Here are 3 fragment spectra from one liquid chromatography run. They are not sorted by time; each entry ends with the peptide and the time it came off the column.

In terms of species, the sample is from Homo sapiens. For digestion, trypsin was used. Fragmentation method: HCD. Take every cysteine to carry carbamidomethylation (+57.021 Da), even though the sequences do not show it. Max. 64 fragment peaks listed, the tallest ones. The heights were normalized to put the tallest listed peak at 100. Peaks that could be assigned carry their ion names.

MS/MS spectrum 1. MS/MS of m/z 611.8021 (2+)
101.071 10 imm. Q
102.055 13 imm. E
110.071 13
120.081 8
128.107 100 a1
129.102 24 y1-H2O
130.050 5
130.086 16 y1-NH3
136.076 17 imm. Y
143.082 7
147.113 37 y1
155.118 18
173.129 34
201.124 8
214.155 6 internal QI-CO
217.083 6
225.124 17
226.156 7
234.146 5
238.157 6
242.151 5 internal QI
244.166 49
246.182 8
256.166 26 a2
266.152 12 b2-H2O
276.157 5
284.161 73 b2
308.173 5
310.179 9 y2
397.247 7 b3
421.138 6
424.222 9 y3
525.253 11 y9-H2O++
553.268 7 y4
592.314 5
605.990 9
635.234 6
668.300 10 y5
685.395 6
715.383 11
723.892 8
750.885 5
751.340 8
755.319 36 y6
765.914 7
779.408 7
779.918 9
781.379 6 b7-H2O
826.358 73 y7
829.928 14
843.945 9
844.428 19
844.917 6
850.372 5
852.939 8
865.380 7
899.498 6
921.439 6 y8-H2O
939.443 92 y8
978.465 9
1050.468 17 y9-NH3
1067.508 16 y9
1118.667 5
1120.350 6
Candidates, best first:
1. (+42.01)-LQIASDENYK (99%)
RT (min): 33.9

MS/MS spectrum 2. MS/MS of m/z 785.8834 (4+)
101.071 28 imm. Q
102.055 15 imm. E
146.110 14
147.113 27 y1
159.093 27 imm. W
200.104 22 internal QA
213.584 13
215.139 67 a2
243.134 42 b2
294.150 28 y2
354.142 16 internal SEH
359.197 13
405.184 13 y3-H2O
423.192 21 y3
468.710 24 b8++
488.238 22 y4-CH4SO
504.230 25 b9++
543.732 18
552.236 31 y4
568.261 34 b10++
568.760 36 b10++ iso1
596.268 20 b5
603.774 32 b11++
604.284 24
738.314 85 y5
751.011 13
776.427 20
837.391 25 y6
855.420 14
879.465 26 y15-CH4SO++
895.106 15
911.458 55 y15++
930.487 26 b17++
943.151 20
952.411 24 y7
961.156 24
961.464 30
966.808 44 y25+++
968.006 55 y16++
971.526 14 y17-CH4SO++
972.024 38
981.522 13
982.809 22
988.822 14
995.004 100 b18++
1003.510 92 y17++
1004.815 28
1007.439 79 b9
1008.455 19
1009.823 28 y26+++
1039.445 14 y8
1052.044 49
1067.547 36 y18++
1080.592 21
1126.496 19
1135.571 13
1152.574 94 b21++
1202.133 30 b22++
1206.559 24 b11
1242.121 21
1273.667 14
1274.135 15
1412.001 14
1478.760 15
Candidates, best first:
1. LESEHPDQAQAILSRLAEISDVWEEM(+15.99)K (99%)
RT (min): 59.6

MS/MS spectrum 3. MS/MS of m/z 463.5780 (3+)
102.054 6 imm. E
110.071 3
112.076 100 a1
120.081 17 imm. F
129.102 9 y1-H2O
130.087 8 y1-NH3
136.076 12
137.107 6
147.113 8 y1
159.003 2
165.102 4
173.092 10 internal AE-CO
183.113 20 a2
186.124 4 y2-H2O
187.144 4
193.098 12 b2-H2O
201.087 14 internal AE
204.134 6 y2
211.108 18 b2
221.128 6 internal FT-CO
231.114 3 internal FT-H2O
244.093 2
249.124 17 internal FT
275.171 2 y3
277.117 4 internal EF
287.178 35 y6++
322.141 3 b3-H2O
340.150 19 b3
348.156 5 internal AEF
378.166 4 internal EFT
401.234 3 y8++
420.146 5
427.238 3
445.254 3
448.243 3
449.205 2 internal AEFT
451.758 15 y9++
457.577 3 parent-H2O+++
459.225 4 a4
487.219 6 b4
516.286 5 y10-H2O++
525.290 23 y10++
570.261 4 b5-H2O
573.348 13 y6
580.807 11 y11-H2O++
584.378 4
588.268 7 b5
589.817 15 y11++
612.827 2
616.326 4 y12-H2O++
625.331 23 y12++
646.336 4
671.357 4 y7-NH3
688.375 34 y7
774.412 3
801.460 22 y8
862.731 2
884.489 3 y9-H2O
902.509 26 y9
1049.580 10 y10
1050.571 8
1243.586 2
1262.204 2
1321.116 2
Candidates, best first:
1. (+42.01)-PAEFTIDARAAGK (99%)
RT (min): 32.6